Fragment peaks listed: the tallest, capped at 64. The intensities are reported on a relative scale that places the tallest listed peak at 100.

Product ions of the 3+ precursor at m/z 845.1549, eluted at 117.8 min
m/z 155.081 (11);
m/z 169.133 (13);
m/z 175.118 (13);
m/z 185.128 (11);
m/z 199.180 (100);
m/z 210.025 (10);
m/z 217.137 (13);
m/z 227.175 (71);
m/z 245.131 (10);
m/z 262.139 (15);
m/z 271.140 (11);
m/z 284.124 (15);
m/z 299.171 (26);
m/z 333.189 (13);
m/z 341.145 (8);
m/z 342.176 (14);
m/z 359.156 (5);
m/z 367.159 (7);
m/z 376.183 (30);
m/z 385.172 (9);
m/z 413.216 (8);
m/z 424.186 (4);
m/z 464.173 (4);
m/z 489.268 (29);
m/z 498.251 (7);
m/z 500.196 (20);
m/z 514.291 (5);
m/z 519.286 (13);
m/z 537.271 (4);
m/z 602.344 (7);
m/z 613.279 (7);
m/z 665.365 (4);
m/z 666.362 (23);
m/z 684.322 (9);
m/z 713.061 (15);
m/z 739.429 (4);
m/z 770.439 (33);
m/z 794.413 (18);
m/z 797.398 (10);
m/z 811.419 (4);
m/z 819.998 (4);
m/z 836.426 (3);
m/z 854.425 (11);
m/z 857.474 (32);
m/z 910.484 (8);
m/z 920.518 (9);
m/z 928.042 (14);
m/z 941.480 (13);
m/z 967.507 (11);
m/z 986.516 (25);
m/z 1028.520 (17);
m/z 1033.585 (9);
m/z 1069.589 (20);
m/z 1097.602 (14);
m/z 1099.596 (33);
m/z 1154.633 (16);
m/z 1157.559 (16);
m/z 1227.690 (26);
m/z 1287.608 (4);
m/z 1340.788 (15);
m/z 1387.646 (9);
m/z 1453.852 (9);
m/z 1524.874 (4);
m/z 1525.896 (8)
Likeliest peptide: LILGPGETDIALLKLESPAIINDK, probability 0.99
Formula: C115H197N27O36
Precursor error: +0.6 ppm
Explained intensity: 55%
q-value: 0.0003
Species: Salmo salar
Neutral mass: 2532.443 Da
Order not shown by the fragments: G4-I10, P18-A19, D23-K24
Assignments: y2 = 262.139; y3 = 376.183; y4 = 489.268; y5 = 602.344; y7 = 770.439; y8 = 857.474; y9 = 986.516; y10 = 1099.596; y11 = 1227.690; y12 = 1340.788; y13 = 1453.852; y14 = 1524.874; y21^2+ = 1097.602; b2 = 227.175; y3-17 = 359.156; a2 = 199.180; int. GP = 155.081; int. IA = 185.128; int. PGE = 284.124; int. GPGE = 341.145; int. PGET = 385.172; int. PGETD = 500.196; int. PGETDI = 613.279

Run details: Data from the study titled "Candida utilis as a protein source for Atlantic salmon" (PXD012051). Sample species: Salmo salar. Enzyme used for proteolysis: trypsin. Data acquired on Q Exactive.